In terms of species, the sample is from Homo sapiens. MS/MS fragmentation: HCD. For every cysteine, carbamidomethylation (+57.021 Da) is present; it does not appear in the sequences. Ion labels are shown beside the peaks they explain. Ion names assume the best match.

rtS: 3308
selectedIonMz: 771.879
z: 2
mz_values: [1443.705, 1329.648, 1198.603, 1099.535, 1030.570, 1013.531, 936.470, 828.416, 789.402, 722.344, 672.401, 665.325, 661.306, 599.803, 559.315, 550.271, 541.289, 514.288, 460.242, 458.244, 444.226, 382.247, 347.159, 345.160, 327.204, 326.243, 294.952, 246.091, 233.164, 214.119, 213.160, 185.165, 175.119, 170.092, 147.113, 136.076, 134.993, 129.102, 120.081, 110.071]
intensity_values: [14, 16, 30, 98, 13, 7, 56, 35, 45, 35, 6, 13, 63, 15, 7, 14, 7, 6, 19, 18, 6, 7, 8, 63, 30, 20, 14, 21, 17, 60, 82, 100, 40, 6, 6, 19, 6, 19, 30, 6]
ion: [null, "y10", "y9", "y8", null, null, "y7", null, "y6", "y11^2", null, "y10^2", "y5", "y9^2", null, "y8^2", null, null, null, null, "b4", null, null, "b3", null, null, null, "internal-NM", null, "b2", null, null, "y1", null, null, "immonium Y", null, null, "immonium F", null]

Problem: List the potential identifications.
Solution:
- VNMVYFKGQWDR [0.99]

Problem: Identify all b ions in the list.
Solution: b2, b3 and b4.

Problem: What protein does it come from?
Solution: Serpin B13 (SERPINB13, Q9UIV8), residues 178 to 189.